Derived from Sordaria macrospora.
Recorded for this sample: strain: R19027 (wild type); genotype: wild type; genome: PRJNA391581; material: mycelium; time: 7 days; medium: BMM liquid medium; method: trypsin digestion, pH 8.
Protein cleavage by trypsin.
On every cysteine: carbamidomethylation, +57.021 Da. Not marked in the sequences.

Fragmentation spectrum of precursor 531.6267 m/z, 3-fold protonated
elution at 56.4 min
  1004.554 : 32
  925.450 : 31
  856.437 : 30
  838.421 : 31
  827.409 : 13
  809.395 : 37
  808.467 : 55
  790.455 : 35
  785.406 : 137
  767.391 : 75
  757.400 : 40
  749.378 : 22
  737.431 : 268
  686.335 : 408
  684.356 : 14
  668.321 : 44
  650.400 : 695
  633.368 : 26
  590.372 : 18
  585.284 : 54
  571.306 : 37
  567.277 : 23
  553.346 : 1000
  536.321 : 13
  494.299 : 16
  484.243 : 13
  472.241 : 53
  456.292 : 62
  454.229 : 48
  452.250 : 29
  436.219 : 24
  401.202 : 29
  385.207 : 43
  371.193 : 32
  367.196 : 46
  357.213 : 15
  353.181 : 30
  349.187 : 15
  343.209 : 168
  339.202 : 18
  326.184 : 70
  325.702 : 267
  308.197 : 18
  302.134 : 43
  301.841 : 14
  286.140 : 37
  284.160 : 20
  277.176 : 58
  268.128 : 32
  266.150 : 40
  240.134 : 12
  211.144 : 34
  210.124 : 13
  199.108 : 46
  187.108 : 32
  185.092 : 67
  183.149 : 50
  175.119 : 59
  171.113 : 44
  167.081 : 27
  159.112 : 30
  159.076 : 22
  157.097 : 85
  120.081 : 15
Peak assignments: 175.119 = y1 | 343.209 = y3 | 456.292 = y4 | 553.346 = y5 | 277.176 = y5^2+ | 650.400 = y6 | 325.702 = y6^2+ | 737.431 = y7 | 808.467 = y8 | 199.108 = b2 | 286.140 = b3 | 385.207 = b4 | 472.241 = b5 | 571.306 = b6 | 686.335 = b7 | 785.406 = b8 | 856.437 = b9 | 326.184 = y3-NH3 | 536.321 = y5-NH3 | 633.368 = y6-NH3 | 790.455 = y8-H2O | 1004.554 = y10-H2O | 268.128 = b3-H2O | 367.196 = b4-H2O | 454.229 = b5-H2O | 668.321 = b7-H2O | 767.391 = b8-H2O | 838.421 = b9-H2O | 171.113 = a2 | 357.213 = a4 | 157.097 = int(PS-CO) | 159.076 = int(AS) | 159.112 = int(SV-CO) | 167.081 = int(PS-H2O) | 183.149 = int(PL-CO) | 185.092 = int(PS) | 187.108 = int(SV) | 211.144 = int(PL) | 266.150 = int(PSV-H2O) | 284.160 = int(PSV) | 302.134 = int(SVD) | 308.197 = int(PPL) | 353.181 = int(ASPP) | 371.193 = int(PSVS) | 401.202 = int(VSVD) | 585.284 = int(PSVSVD)
Peptide: TPSVSVDVASPPLPAR
Probability correct: 0.99
Mods: none
Chemical formula: C70H117N19O23
Calculated monoisotopic mass: 1591.8570 Da
Error: +0.8 ppm
Explained intensity: 93%
Cleavages seen: 13 of 15
Species: Sordaria macrospora
Measured neutral mass: 1591.858 Da
Order taken from the database: T1-P2, P14-A15